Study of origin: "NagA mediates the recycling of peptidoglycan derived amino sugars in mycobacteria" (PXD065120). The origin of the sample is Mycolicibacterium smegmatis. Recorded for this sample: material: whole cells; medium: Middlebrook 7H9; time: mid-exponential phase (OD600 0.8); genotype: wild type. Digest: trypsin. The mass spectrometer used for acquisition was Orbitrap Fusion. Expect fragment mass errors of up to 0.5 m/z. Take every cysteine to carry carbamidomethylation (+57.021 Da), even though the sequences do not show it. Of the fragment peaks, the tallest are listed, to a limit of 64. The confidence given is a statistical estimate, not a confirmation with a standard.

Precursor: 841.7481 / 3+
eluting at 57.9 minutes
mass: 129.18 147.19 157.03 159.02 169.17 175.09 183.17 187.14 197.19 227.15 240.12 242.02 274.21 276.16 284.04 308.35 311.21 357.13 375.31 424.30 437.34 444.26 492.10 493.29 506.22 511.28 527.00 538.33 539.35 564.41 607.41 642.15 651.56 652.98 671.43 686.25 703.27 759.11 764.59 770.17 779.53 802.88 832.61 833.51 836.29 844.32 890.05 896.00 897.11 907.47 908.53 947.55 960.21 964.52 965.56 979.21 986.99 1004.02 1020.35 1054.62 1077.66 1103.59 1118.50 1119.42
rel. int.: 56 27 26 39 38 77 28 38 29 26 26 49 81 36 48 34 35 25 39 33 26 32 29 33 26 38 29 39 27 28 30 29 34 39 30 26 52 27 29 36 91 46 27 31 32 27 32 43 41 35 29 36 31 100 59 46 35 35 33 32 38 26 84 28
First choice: YDSLM(+15.99)AHAAAAPGSSLGQQIYVTR 90%
Mods: oxidation on M5
Formula: C109H171N31O36S
Protein match: FHA domain containing protein (MSMEI_1595, I7FGU0)
Observed mass: 2522.222 Da
Order not shown by the fragments: Y1-L4, M5-A11, P12-S15, Q19-I20
Ions assigned: y1 (175.09) | b4++ (240.12) | y2 (276.16) | y3 (375.31) | y4 (538.33) | y13++ (703.27) | y6 (779.53) | y7 (907.47) | y8 (964.52) | y8 13C (965.56) | y9 (1077.66) | b11 (1118.50) | b11 13C (1119.42)